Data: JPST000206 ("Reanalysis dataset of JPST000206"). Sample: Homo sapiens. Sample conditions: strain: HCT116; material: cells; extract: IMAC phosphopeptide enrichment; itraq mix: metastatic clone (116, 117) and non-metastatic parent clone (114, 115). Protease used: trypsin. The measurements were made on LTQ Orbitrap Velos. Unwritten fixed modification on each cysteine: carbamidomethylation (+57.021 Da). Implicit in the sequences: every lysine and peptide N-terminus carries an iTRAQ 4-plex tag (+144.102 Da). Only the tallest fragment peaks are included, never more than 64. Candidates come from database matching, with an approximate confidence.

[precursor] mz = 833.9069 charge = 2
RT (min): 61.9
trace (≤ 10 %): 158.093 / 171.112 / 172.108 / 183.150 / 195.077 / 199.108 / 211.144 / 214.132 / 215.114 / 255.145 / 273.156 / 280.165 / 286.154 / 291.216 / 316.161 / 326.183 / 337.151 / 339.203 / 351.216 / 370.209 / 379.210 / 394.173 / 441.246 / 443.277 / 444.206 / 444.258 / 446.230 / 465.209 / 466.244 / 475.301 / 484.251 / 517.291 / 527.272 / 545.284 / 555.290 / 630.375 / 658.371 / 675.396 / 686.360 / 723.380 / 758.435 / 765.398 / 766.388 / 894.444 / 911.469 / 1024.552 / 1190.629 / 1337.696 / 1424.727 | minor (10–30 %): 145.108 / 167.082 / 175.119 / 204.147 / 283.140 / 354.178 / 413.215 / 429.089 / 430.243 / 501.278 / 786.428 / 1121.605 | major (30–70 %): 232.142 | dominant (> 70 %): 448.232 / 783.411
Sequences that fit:
* SFS(+79.97)PLQPGQAPTGR, 99%
PTMs: phosphorylation on S3 | Theoretical neutral mass: 1665.7998 Da | Precursor error: -0.3 ppm | Explained intensity: 75% | Cleavages seen: 10 of 13 | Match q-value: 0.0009 | From protein: Autophagy-related protein 9A (ATG9A, Q7Z3C6) | Location: 654-667
Explained peaks:
* 175.119 = y1
* 430.243 = y4
* 501.278 = y5
* 686.360 = y7
* 783.411 = y8
* 911.469 = y9
* 1024.552 = y10
* 1121.605 = y11
* 232.142 = b1
* 379.210 = b2
* 158.093 = y1-NH3
* 214.132 = y2-H2O
* 215.114 = y2-NH3
* 316.161 = y3-NH3
* 413.215 = y4-NH3
* 484.251 = y5-NH3
* 765.398 = y8-H2O
* 766.388 = y8-NH3
* 894.444 = y9-NH3
* 1190.629 = y12-H3PO4
* 448.232 = b3-H3PO4
* 545.284 = b4-H3PO4
* 658.371 = b5-H3PO4
* 786.428 = b6-H3PO4
* 1337.696 = b12-H3PO4
* 204.147 = a1
* 351.216 = a2
* 171.112 = int PT-CO
* 183.150 = int PL-CO
* 199.108 = int PT
* 211.144 = int PL
* 283.140 = int QPG
* 339.203 = int PLQ
* 354.178 = int PGQA
* 145.108 = cleaved tag